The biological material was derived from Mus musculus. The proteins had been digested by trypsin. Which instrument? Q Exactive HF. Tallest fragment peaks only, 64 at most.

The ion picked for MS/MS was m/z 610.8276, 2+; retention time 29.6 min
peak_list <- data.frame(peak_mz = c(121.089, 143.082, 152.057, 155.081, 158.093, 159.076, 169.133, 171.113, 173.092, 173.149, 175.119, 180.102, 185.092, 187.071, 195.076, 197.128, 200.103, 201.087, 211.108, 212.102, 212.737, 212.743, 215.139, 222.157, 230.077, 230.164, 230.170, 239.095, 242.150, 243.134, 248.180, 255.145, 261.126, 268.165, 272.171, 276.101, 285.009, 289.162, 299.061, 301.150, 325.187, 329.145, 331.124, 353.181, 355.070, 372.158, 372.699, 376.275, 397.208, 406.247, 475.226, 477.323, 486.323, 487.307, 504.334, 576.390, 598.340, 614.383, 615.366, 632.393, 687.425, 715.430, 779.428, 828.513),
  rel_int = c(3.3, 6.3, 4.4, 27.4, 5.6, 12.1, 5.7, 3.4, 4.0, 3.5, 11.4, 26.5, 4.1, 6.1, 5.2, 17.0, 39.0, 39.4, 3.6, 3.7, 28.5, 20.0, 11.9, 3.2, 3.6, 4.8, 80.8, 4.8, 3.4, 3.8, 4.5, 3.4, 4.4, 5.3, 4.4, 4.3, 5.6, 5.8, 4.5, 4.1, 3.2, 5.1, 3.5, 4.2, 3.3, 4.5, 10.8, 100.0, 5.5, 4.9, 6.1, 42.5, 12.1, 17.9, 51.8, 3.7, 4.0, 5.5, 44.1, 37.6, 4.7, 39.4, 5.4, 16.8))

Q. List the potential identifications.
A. GAAELM(ox)QQK(tmt) (confidence 99%)

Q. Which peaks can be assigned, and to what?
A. {"y1+": 376.275, "tag ion": 230.170, "y2+": 504.334, "y3-NH3+": 615.366, "y4-CH4SO+": 715.430, "b3+": 200.103, "y3+": 632.393, "y2-NH3+": 487.307, "y5-CH4SO+": 828.513, "y2-H2O+": 486.323, "y3-H2O+": 614.383, "y4+": 779.428, "b4+": 329.145, "a4+": 301.150}

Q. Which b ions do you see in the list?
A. b3 and b4.

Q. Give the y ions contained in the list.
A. y1, y2, y3 and y4.

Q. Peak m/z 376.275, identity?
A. Assignment for m/z 376.275: y1+, i.e. the last residue (K), charge 1+.

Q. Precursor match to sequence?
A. From the calculated m/z, 610.8290, an error of -2.2 ppm follows.